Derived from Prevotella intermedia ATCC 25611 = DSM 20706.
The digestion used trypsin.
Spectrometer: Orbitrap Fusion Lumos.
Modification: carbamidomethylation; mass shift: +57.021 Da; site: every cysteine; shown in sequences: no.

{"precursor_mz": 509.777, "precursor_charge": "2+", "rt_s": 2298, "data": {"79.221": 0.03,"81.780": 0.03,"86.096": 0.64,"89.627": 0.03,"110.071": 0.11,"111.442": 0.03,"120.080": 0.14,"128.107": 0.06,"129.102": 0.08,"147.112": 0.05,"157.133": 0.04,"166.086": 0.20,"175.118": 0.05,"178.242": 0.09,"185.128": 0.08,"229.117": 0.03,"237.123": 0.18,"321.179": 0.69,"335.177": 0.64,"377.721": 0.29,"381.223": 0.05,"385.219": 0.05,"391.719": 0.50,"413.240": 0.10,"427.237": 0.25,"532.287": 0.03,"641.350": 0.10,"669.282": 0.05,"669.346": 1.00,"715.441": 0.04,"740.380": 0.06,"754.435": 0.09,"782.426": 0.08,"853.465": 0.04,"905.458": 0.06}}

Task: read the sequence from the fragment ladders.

The precursor appears at m/z 509.777 with charge 2+; its neutral mass is 1017.539 Da.

y ladder as read from the C-terminus, with water plus a proton (19.018) as the base:
y1 166.086: +147.068 = F
y2 237.123: +71.037 = A
y 905.458: +668.335 = a stretch that the mass alone does not identify
From the final y ion to the whole peptide (MH+): 113.09 = L/I

Series: b; read from: N-terminus; start: a proton (1.007):
b2 229.117: +228.110 = a gap, perhaps D + L/I, or E + V, or M + P
b3 385.219: +156.102 = R
b4 532.287: +147.068 = F
b5 669.346: +137.059 = H
b6 782.426: +113.080 = L/I
b7 853.465: +71.039 = A
From the last b ion up to MH+ less water: 147.07 = F

Between the cleavages of b 229.117 and y 905.458, by the precursor mass: 115.02 = D

The matched peptide is IDRFHLAF, calculated mass 1017.540 Da. The masses do not tell L from I, so that choice is not read from the ladders.

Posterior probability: 0.99
Annotation: 86.096 = immonium L/I; 110.071 = immonium H; 120.080 = immonium F; 157.133 = int. LA-CO; 166.086 = y1; 185.128 = int. LA; 229.117 = b2; 237.123 = y2; 335.177 = b5²⁺; 385.219 = b3; 391.719 = b6²⁺; 427.237 = b7²⁺; 532.287 = b4; 641.350 = a5; 669.346 = b5; 754.435 = a6; 782.426 = b6; 853.465 = b7; 905.458 = y7